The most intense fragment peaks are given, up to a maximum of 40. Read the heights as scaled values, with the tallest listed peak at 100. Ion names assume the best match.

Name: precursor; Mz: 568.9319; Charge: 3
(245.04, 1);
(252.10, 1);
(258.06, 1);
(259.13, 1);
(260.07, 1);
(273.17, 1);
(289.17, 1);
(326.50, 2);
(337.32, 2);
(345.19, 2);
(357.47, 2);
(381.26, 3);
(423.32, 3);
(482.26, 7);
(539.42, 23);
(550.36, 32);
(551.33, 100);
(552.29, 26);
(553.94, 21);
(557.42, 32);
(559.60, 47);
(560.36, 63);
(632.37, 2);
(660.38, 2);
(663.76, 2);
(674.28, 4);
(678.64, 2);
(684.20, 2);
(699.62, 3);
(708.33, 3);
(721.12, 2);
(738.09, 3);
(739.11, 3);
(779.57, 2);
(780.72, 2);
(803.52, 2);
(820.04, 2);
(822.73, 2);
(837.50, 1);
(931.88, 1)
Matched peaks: none made
Likeliest peptide: no peptide assigned
Precursor neutral mass: 1703.774 Da

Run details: Organism of origin: Arabidopsis thaliana. Digestion enzyme: trypsin. Spectrometer: LTQ Orbitrap Velos. Fragment m/z values are accurate only to about 0.5.